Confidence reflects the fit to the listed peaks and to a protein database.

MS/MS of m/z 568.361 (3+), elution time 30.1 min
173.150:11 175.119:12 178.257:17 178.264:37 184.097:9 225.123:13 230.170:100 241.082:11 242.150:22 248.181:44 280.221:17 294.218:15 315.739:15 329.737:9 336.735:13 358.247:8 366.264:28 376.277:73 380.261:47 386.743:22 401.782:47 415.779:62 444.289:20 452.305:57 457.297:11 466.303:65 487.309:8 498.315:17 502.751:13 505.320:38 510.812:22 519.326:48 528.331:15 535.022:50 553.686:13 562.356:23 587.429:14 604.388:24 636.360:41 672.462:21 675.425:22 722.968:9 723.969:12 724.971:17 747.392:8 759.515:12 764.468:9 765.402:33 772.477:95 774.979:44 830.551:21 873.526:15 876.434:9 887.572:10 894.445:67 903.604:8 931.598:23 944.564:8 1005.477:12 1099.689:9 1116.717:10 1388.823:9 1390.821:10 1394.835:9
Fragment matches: 230.17: whole tag, 772.48: y4, 376.28: y1, 466.30: b5 2+, 415.78: b4 2+, 380.26: b3 2+, 604.39: y2, 931.60: b5, 562.36: p-H2O 3+, 386.74: y4 2+, 675.43: y3, 830.55: b4, 294.22: b1 2+, 873.53: y5, 587.43: b1, 759.52: b3, 457.30: b5-H2O 2+, 1099.69: b7, 329.74: b2 2+, 944.56: y6, 903.60: a5
Sequences that fit:
1. [TMT6plex]-K[TMT6plex]ATATPAK[Succinyl]K[TMT6plex] [strong, 90%]
Formula: C68[13C]12H138N15[15N]3O21
Calculated mass: 1702.0598 Da
Bond coverage: 8 of 8
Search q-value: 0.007
Measured neutral mass: 1702.061 Da

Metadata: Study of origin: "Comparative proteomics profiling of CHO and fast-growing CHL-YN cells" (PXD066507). The sample originates from Cricetulus griseus. Sample details: tmt channels: CHO-K1-IgG cells, CHL-YN-IgG cells, lung tissue (triplicates); fraction: 12. The protein sample was treated with trypsin for digestion. These are HCD spectra acquired on Orbitrap Fusion Lumos.